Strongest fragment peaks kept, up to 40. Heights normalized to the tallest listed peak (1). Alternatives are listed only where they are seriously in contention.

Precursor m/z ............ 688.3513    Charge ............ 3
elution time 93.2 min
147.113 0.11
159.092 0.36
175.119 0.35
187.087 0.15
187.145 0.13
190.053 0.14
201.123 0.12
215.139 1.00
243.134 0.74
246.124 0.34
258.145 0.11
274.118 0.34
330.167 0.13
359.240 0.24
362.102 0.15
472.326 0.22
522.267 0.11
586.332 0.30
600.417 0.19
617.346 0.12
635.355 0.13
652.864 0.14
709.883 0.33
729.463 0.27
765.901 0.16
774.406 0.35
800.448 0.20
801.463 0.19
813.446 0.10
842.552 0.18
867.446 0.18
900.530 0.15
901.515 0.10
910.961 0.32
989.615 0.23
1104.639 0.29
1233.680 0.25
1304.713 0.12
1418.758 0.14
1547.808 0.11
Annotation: 175.119: y(1) +R, 359.240: y(3) +AL, 472.326: y(4) +L, 600.417: y(5) +K, 729.463: y(6) +E, 842.552: y(7) +L, 989.615: y(8) +F, 1104.639: y(9) +D, 1233.680: y(10) +E, 617.346: y(10)^2, 1304.713: y(11) +A, 652.864: y(11)^2, 1418.758: y(12) +N, 709.883: y(12)^2, 1547.808: y(13) +E, 774.406: y(13)^2, 867.446: y(14)^2 +W, 910.961: y(15)^2 +S, 243.134: b(2) +IE, 330.167: b(3) +S, 765.901: y(13)-NH3^2, 215.139: a(2), 246.124: SW-CO internal, 258.145: EK internal, 274.118: SW internal, 159.092: W immonium
Ranked matches:
* IESWENAEDFLEKLALR - 0.99
PTMs: none | Chemical formula: C93H143N23O30 | Calculated mass: 2062.0371 Da | Precursor mass error: -2.4 ppm | Matched intensity: 77% | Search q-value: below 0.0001

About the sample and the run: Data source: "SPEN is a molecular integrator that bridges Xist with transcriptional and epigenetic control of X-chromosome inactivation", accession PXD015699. Taxon: Mus musculus. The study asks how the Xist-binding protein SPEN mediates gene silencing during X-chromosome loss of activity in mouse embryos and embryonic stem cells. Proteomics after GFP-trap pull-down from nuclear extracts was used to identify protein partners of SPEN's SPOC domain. Experimental condition: material: nuclear extract; extract: GFP-trap immunoprecipitate. Proteins were cut into peptides with trypsin. Peptides were fragmented with HCD and the spectra were recorded on Q Exactive HF-X.